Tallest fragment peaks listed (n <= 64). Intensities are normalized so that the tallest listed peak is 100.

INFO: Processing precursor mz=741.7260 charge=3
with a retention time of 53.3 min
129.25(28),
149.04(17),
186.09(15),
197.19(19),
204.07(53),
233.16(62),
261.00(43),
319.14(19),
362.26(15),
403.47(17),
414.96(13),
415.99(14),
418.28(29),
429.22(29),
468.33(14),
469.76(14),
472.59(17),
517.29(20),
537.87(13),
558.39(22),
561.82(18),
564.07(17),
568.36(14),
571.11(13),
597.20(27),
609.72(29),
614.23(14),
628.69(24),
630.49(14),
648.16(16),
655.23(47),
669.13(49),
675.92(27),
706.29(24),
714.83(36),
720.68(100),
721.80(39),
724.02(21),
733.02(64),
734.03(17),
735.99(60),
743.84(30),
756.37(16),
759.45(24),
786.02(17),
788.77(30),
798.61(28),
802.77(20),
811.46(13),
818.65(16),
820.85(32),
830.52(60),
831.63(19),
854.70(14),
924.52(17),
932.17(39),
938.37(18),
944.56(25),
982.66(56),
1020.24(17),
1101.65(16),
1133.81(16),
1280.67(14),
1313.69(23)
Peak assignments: 733.02 [b13 2+], 233.16 [a2], 735.99 [prec-H2O 3+], 830.52 [y8], 204.07 [y2], 655.23 [y18 3+], 261.00 [b2], 418.28 [y4], 759.45 [y7], 1313.69 [y13], 724.02 [b13-H2O 2+], 517.29 [y5], 831.63 [y8 M+1], 319.14 [y3], 561.82 [b9 2+], 1101.65 [y11], 186.09 [y2-H2O], 362.26 [b3], 1280.67 [b11], 415.99 [y8 2+], 630.49 [y6]
Putative peptide: M(ox)LTYEKKPDSAIAEIVVDGK (confidence 99%)
Elemental formula: C98H163N23O33S | Theoretical neutral mass: 2222.1504 Da | Share of listed intensity explained: 38% | Bonds covered: 12 of 19

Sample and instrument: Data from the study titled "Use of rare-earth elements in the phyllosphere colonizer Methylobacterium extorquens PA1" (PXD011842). Organism(s): Methylorubrum extorquens PA1. The sample: strain: PA1; material: bacterial cells; setting: in planta (Arabidopsis thaliana phyllosphere). The peptides result from digestion with trypsin. Spectra were acquired by HCD fragmentation; the instrument was Orbitrap Fusion. Fragment m/z values are accurate only to about 0.5.